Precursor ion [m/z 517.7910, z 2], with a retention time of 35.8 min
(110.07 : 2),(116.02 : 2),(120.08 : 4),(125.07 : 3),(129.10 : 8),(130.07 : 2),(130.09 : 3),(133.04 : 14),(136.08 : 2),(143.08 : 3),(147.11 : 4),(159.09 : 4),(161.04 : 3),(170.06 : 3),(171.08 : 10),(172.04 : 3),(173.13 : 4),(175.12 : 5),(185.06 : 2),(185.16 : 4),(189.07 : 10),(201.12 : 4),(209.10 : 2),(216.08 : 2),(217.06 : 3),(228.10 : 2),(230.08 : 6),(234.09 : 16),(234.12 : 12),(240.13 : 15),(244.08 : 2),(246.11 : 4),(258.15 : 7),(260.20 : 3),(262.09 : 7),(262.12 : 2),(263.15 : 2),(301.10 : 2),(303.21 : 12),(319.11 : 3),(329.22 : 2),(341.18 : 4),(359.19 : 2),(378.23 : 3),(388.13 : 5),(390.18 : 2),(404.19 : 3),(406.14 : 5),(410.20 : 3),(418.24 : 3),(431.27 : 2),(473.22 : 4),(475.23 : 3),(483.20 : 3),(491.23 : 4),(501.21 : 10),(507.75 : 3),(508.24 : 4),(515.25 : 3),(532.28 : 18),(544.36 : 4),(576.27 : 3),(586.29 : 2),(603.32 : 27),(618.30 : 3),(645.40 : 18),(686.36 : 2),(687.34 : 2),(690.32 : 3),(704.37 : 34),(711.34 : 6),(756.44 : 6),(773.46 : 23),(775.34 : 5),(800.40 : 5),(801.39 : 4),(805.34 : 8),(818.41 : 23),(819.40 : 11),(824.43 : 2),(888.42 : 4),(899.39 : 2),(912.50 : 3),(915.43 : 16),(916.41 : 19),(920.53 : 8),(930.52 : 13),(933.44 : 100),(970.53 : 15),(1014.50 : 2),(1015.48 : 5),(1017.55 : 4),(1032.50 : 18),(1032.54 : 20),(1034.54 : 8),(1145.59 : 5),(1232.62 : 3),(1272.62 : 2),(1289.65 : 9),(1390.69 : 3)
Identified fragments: 773.46 -> y(6); 645.40 -> y(5); 234.12 -> a(2); 303.21 -> y(2); 920.53 -> y(7); 756.44 -> y(6)-NH3; 175.12 -> y(1); 491.23 -> b(4); 544.36 -> y(4); 120.08 -> imm. F; 473.22 -> b(4)-H2O; 378.23 -> y(6)-H2O++; 431.27 -> y(3); 262.12 -> b(2); 390.18 -> b(3); 586.29 -> b(5)-H2O
Match: NFQTIQKR - 0.99
Calculated monoisotopic mass: 1033.5669 Da
Precursor error: +0.5 ppm
Intensity explained: 15%
Backbone bonds with an ion: 7 of 7
Cleavage: one end was not made by the enzyme
Residues the ladder does not order: none

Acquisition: Proteins were digested with trypsin. The spectra were recorded on Orbitrap Exploris 480.